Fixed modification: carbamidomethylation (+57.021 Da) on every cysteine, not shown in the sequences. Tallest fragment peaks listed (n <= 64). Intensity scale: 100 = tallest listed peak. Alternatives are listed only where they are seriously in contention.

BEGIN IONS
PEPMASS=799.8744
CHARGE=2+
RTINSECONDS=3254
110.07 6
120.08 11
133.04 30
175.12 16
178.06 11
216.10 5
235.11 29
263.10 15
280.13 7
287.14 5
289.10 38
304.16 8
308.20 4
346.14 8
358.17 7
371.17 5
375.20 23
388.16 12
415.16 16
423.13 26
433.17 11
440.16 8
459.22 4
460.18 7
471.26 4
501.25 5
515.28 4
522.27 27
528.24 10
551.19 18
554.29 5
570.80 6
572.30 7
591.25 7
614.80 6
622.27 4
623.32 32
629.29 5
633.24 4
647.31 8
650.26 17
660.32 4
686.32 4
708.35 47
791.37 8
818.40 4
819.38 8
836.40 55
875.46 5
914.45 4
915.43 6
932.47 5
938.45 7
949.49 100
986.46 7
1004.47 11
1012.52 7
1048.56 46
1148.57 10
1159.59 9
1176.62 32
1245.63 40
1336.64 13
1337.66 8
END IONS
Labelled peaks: 175.12 y1 | 304.16 y2 | 375.20 y3 | 522.27 y4 | 708.35 y5 | 836.40 y6 | 949.49 y7 | 1048.56 y8 | 1176.62 y9 | 1336.64 y10 | 263.10 b2 | 423.13 b3 | 551.19 b4 | 650.26 b5 | 287.14 y2-NH3 | 358.17 y3-NH3 | 818.40 y6-H2O | 819.38 y6-NH3 | 932.47 y7-NH3 | 1159.59 y9-NH3 | 633.24 b5-NH3 | 235.11 a2 | 622.27 a5 | 791.37 precursor-NH3^2 | 289.10 internal-CQ | 388.16 internal-CQV | 501.25 internal-CQVL | 120.08 Imm-F | 133.04 Imm-C(cam)
Best match: DFCQVLQWFAER [99%]
Modifications: only the fixed ones
Molecular formula: C73H103N19O20S
Monoisotopic mass: 1597.7347 Da
Mass error: -0.3 ppm
Bond coverage: 10 of 11
Source protein: EH domain-containing protein 4 (EHD4, Q9H223)
Protein positions: 173-184
Organism: Homo sapiens
Order taken from the database: D1-F2

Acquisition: Source organism: Homo sapiens. Sample details: run type: fraction series; strain: Hep3B; material: cells; health: hepatocellular carcinoma; method: Q Exactive, data-dependent LC-MS/MS; fraction: fraction 18. Method used for fragmentation: HCD.